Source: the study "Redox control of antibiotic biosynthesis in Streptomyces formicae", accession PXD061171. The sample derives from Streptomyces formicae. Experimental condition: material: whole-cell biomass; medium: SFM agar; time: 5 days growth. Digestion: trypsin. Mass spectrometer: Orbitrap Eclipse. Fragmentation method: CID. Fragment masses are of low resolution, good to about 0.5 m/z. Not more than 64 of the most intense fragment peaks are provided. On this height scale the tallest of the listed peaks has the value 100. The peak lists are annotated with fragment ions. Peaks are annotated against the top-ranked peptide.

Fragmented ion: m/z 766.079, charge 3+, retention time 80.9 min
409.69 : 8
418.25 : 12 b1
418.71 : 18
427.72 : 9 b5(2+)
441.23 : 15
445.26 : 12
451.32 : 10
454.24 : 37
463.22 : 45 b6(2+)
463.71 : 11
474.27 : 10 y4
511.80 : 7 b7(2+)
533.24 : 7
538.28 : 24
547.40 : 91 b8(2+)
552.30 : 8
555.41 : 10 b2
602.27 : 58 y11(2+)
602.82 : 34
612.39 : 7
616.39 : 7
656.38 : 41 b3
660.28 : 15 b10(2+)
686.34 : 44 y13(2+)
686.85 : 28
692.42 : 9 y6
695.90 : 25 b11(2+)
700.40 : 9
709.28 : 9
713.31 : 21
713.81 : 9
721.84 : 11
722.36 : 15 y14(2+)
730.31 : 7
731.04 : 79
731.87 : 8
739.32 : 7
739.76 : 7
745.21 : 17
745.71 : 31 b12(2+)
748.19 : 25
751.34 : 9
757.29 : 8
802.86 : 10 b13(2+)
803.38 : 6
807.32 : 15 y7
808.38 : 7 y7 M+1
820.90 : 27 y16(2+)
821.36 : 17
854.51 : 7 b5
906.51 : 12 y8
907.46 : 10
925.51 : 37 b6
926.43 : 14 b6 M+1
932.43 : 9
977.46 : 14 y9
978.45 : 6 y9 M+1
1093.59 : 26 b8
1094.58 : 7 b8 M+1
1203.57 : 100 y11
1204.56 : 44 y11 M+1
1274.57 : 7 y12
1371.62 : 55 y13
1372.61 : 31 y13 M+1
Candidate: [TMTpro]-LHTPTAPAPEAVDAFLGER (secure)
Modifications: a TMTpro tag on the N-terminus | Molecular formula: C97[13C]7H163N25[15N]2O31 | Share of listed intensity explained: 63% | Cleavages seen: 12 of 18 | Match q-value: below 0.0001 | Source protein: ferredoxin--NADP(+) reductase (KY5_0475c, A0A291Q1U0) | Position in protein: 393-411 | Species: Streptomyces formicae | Observed mass: 2295.215 Da | Order taken from the database: P4-T5, P9-E10, A14-F15, L16-R19